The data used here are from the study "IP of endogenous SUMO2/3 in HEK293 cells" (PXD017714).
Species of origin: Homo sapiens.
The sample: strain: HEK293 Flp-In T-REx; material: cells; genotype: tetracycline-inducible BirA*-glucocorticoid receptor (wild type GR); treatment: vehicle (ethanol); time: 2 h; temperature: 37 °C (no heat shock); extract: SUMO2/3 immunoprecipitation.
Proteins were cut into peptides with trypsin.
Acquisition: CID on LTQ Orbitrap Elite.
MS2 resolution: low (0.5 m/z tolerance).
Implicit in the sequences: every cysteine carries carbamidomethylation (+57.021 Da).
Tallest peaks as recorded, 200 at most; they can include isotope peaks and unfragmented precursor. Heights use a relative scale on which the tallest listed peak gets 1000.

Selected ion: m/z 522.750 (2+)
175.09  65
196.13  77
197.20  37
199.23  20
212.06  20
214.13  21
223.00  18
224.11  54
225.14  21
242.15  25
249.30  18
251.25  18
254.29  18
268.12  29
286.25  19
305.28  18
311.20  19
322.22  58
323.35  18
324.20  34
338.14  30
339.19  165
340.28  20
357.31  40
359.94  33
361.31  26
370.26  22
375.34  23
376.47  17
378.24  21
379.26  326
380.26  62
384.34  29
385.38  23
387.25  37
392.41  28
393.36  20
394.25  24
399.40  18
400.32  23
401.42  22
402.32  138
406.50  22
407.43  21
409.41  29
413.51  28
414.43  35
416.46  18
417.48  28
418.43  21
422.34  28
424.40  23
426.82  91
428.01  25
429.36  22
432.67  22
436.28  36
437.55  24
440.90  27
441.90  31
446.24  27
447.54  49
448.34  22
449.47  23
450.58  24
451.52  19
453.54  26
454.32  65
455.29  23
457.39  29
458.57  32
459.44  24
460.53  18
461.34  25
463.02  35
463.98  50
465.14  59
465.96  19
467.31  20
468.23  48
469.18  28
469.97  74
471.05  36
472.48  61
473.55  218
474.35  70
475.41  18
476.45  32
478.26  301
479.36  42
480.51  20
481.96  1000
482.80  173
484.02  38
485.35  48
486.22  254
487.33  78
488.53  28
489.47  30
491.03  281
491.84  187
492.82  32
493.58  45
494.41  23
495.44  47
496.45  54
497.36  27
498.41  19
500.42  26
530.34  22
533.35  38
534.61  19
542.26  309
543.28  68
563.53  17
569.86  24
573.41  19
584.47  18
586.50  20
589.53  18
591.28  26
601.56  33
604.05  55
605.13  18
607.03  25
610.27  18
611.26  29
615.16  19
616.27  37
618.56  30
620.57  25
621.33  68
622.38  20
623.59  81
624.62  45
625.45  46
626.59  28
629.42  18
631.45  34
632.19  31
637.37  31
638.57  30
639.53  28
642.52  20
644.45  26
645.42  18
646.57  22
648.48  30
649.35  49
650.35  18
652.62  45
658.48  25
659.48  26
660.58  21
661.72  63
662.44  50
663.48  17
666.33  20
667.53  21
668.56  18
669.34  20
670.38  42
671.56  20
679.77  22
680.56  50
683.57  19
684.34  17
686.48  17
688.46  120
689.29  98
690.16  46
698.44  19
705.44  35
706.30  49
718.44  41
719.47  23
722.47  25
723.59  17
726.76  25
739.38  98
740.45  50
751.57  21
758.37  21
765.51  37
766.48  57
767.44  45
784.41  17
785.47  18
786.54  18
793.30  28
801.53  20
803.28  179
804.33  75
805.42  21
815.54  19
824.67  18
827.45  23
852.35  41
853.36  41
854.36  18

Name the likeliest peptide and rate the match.
QLNM(+15.99)YGFR [99%]

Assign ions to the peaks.
175.09	y1 +R
322.22	y2 +F
379.26	y3 +G
542.26	y4 +Y
803.28	y6 +NM(+15.99)
402.32	y6^2
242.15	b2 +QL
339.19	b3-NH3
486.22	b4-NH3
380.26	y3+i
487.33	b4-NH3+i
543.28	y4+i
804.33	y6+i

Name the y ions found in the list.
y1, y2, y3, y4 and y6.

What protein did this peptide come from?
Heat shock factor protein 1 (HSF1, Q00613), residues 72 to 79; number of other genes with the same peptide: 2.